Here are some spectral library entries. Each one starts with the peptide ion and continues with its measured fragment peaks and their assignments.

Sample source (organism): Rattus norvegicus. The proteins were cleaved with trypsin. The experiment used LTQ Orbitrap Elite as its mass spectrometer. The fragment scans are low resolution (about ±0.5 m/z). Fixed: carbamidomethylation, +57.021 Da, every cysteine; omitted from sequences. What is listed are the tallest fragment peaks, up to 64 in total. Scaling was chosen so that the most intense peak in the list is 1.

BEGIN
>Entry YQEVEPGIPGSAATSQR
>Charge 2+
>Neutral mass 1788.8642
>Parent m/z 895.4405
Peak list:
[292.00, 0.03]
[357.22, 0.02]
[358.17, 0.02]
[379.15, 0.02]
[403.17, 0.03] <b3-H2O>
[421.16, 0.05] <b3>
[467.26, 0.02]
[491.40, 0.02]
[503.26, 0.02] <b4-NH3>
[520.26, 0.04] <b4>
[532.19, 0.03]
[542.19, 0.03]
[550.15, 0.03]
[559.23, 0.02]
[562.39, 0.02] <y5>
[571.33, 0.02]
[604.32, 0.02]
[607.28, 0.02]
[614.32, 0.02]
[621.40, 0.02] <a5>
[625.37, 0.02]
[631.32, 0.03] <b5-H2O>
[633.47, 0.04] <y6>
[649.37, 0.10] <b5>
[682.43, 0.02]
[688.39, 0.04]
[717.48, 0.02]
[718.36, 0.02]
[720.43, 0.02] <y7>
[776.11, 0.02]
[777.36, 0.04] <y8>
[787.34, 0.05]
[799.39, 0.04]
[802.73, 0.03]
[803.61, 0.02]
[814.46, 0.03]
[818.65, 0.02]
[822.53, 0.02]
[826.78, 0.02]
[830.47, 0.03]
[838.55, 0.02]
[840.50, 0.02]
[842.85, 0.12]
[844.53, 0.03]
[850.53, 0.02]
[854.29, 0.02]
[855.38, 0.03]
[856.38, 0.11] <y9-H2O>
[857.46, 0.07]
[859.13, 0.03]
[860.31, 0.06]
[861.93, 0.03]
[862.87, 0.02]
[874.44, 0.14] <y9>
[898.58, 0.02] <b8-H2O>
[916.47, 0.38] <b8>
[987.60, 0.03] <y10>
[1044.46, 0.03]
[1141.67, 1.00] <y12>
[1207.68, 0.02]
[1270.71, 0.20] <y13>
[1369.83, 0.05] <y14>
[1400.90, 0.02]
[1498.81, 0.04] <y15>
END
P(correct): 0.99

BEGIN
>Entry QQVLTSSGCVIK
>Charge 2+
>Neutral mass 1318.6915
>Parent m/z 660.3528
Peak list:
[239.06, 0.09] <b2-H2O>
[240.05, 0.10] <b2-NH3>
[260.18, 0.05] <y2>
[311.04, 0.11]
[338.16, 0.11] <b3-H2O>
[339.16, 0.31] <b3-NH3>
[356.12, 0.06] <b3>
[424.19, 0.06]
[451.23, 0.14] <b4-H2O>
[452.23, 0.13]
[473.90, 0.06]
[517.31, 0.05]
[519.38, 0.06] <y4>
[523.16, 0.08]
[528.36, 0.05]
[532.17, 0.04]
[534.35, 0.06]
[535.29, 0.14]
[553.35, 0.27] <b5-NH3>
[574.12, 0.06]
[575.14, 0.05]
[576.34, 0.18] <y5>
[589.53, 0.07]
[596.54, 0.04]
[598.44, 0.05]
[601.49, 0.04]
[604.36, 0.09]
[605.65, 0.07]
[606.58, 0.08]
[607.60, 0.07]
[611.57, 0.06]
[614.20, 0.06]
[615.34, 0.07]
[616.36, 0.15]
[617.52, 0.06]
[620.20, 0.09]
[621.20, 0.06]
[622.25, 0.08]
[623.50, 0.05]
[624.59, 0.14]
[625.49, 0.09]
[626.43, 0.07]
[627.60, 0.05]
[628.67, 0.09]
[629.51, 0.06]
[630.59, 0.05]
[632.61, 0.06]
[633.58, 0.31]
[634.37, 0.06]
[663.35, 0.08] <y6>
[728.54, 0.06]
[731.06, 0.05]
[732.31, 0.05]
[750.39, 0.81] <y7>
[769.71, 0.06]
[783.46, 0.04] <b8-H2O>
[815.44, 0.05]
[851.43, 1.00] <y8>
[852.37, 0.07] <y8 M+1>
[943.48, 0.10] <b9-H2O>
[964.53, 0.50] <y9>
[1042.54, 0.16] <b10-H2O>
[1063.60, 0.32] <y10>
[1155.69, 0.14] <b11-H2O>
END
P(correct): 0.99

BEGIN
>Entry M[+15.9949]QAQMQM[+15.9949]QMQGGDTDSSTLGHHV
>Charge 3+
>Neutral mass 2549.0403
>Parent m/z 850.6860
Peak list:
[347.11, 0.09] <b3>
[449.37, 0.18] <y4>
[450.29, 0.07] <y4 M+1>
[475.28, 0.10] <b4>
[518.32, 0.09]
[527.42, 0.09] <y10^2+>
[562.42, 0.10] <y5>
[585.12, 0.08] <y11^2+>
[606.36, 0.12] <b5>
[613.47, 0.14] <y12^2+>
[641.97, 0.22] <y13^2+>
[663.52, 0.21] <y6 or b11^2+>
[697.09, 0.43] <y14-H2O^2+>
[697.87, 0.07]
[717.44, 0.09]
[734.30, 0.15] <b6>
[750.47, 0.13] <y7>
[771.78, 0.11] <y15^2+>
[788.76, 0.07]
[798.64, 0.08]
[799.74, 0.08]
[808.61, 0.08]
[809.98, 0.07]
[812.07, 0.13] <b22^3+>
[815.86, 0.24]
[817.95, 0.30]
[818.61, 0.12]
[823.54, 0.12]
[881.42, 0.08] <b7>
[900.32, 0.09]
[909.20, 0.46] <y17^2+>
[932.52, 0.08]
[952.64, 0.18] <y9>
[953.56, 0.08] <y9 M+1>
[955.65, 0.11]
[964.38, 0.26]
[965.24, 0.11]
[972.88, 0.12] <y18^2+>
[1006.67, 0.10]
[1009.45, 0.10] <b8>
[1030.48, 0.09]
[1038.67, 0.43] <y19^2+>
[1053.59, 0.21] <y10>
[1054.62, 0.13] <y10 M+1>
[1062.16, 0.11]
[1086.28, 0.09]
[1093.91, 0.29]
[1094.71, 0.22]
[1102.85, 0.28] <y20^2+>
[1103.76, 0.13]
[1106.44, 0.13]
[1120.58, 0.08]
[1138.34, 1.00] <y21^2+>
[1139.21, 0.19]
[1140.56, 0.14] <b9>
[1168.66, 0.07] <y11>
[1193.89, 0.09]
[1225.71, 0.10] <y12>
[1226.71, 0.09] <y12 M+1>
[1268.68, 0.07] <b10>
[1282.65, 0.34] <y13>
[1283.70, 0.28] <y13 M+1>
[1393.84, 0.07] <y14-NH3>
[1394.81, 0.09]
END
P(correct): 0.95